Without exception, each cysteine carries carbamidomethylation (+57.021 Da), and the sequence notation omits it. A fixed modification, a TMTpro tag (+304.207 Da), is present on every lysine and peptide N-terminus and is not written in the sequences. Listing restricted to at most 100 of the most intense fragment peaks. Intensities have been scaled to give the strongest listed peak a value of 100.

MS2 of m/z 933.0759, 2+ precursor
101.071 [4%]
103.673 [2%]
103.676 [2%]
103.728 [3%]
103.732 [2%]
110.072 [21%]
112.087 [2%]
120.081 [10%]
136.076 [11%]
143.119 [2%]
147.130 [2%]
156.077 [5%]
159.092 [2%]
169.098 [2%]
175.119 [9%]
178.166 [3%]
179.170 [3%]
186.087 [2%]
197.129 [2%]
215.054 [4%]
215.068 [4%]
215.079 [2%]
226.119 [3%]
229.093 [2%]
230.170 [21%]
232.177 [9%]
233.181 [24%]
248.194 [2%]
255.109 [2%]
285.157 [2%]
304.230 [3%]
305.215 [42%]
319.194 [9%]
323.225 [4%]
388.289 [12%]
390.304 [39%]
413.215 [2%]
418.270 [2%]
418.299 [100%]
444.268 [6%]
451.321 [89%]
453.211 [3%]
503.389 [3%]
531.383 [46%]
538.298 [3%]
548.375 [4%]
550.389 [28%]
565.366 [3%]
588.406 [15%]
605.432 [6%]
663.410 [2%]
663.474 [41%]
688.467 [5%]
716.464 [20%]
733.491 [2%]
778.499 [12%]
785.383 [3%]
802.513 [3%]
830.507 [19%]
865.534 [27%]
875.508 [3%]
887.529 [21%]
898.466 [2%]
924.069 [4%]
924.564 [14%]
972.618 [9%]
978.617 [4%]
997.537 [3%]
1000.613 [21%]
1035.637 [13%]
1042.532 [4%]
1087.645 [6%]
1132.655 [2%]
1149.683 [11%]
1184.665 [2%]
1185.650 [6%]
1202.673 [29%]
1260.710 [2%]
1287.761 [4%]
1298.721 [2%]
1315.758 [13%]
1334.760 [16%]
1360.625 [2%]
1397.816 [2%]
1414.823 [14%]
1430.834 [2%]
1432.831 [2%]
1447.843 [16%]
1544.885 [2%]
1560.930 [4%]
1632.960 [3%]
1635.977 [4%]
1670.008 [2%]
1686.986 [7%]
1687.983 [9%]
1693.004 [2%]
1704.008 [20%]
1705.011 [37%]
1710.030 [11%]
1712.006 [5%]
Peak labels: 451.321 is y_1 +K, 550.389 is y_2 +V, 663.474 is y_3 +L, 778.499 is y_4 +D, 865.534 is y_5 +S, 978.617 is y_6 +I, 1035.637 is y_7 +G, 1149.683 is y_8 +N, 1334.760 is y_10 +GQ, 1447.843 is y_11 +L, 418.299 is b_1 +I, 531.383 is b_2 +L, 588.406 is b_3 +G, 716.464 is b_4 +Q, 830.507 is b_5 +N, 887.529 is b_6 +G, 1000.613 is b_7 +I, 1087.645 is b_8 +S, 1202.673 is b_9 +D, 1315.758 is b_10 +L, 1414.823 is b_11 +V, 1132.655 is y_8-NH3, 1260.710 is y_9-NH3, 1184.665 is b_9-H2O, 1185.650 is b_9-NH3, 1298.721 is b_10-NH3, 390.304 is a_1, 503.389 is a_2, 688.467 is a_4, 802.513 is a_5, 972.618 is a_7, 1287.761 is a_10, 924.069 is parent-H2O^2+, 924.564 is parent-NH3^2+, 186.087 is int GQ, 285.157 is int NGI, 413.215 is int LGQN, 101.071 is imm. Q, 305.215 is whole tag
Hits:
1) ILGQNGISDLVK (99%)
Modified residues: only the fixed ones | Cleavages seen: 11 of 11 | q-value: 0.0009 | Protein: L-lactate dehydrogenase A chain (LDHA, P00338) | Position in protein: 294-305 | Taxon: Homo sapiens | Measured neutral mass: 1864.137 Da | Peptide ends: one end was not made by the enzyme | Stretches of unproven order: none

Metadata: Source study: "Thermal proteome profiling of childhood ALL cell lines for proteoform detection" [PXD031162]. Source organism: Homo sapiens. Cells heated 3 min at 8 temperatures (41–63 °C), freeze-thaw lysis, soluble fraction digested with Lys-C/trypsin, TMTpro 16-plex labeled (two cell lines per set), HiRIEF fractionation (pI 3-10), nanoLC C18 on Q Exactive HF, DDA top5 HCD. Sample conditions: material: cells; health: childhood B cell precursor acute lymphoblastic leukemia; extract: soluble protein after heat treatment; fraction: 55. Cleaved with trypsin. MS instrument: Q Exactive HF | fragmentation: HCD.